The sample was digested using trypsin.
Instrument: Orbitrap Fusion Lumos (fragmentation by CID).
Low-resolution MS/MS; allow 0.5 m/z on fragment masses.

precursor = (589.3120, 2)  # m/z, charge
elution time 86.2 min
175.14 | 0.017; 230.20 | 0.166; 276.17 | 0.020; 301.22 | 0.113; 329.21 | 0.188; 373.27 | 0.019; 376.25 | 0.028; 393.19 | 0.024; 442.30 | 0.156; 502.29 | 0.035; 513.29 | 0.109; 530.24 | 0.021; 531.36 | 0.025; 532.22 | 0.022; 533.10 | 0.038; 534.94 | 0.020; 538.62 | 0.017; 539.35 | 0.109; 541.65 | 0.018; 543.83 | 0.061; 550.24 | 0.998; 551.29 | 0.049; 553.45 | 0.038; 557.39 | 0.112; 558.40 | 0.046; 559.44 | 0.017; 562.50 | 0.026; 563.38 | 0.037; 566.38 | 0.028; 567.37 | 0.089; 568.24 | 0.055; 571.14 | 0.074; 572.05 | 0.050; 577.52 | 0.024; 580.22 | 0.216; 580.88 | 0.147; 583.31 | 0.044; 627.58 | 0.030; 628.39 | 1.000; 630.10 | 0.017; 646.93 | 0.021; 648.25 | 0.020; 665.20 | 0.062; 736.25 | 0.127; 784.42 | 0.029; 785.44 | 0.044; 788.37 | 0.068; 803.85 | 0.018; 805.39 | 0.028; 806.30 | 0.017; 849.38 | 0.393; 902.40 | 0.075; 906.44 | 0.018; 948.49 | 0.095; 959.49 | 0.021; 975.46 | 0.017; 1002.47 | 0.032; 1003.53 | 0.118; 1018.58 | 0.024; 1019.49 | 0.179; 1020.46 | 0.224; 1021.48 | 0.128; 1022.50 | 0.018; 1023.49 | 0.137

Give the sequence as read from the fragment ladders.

The precursor sits at m/z 589.3120 with charge 2+, so the neutral mass is 1176.609 Da.

y series, C-terminal residue first, counted from water plus a proton (19.018):
y1 175.14: +156.12 = R
y2 276.17: +101.03 = T
y4 550.24: +274.07 = a gap (could be C(+57.02) + N, or H + H, in either order)
y5 665.20: +114.96 = D
y6 736.25: +71.05 = A
y7 849.38: +113.13 = L/I
Subtracting the last y ion from MH+: 328.24 = V with the terminal +229.16

b fragments, read from the N-terminus, starting with one proton (1.007):
b1 329.21: +328.20 = V with the terminal +229.16
b2 442.30: +113.09 = L/I
b3 513.29: +70.99 = A
b4 628.39: +115.10 = D
b5 788.37: +159.98 = C(+57.02)
b6 902.40: +114.03 = N
b7 1003.53: +101.13 = T
MH+ - H2O - last b ion: 156.08 = R

Spectrum assigned to (tmt)-VLADC(cam)NTR (calc. 1176.612 Da). Note that the steps do not separate L from I.

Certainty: confident, 99%
What each peak is:
* 175.14 = y1
* 276.17 = y2
* 301.22 = a1
* 329.21 = b1
* 442.30 = b2
* 513.29 = b3
* 533.10 = y4-NH3
* 550.24 = y4
* 551.29 = y4 iso1
* 580.22 = precursor-H2O 2+
* 628.39 = b4
* 665.20 = y5
* 736.25 = y6
* 788.37 = b5
* 849.38 = y7
* 902.40 = b6
* 1003.53 = b7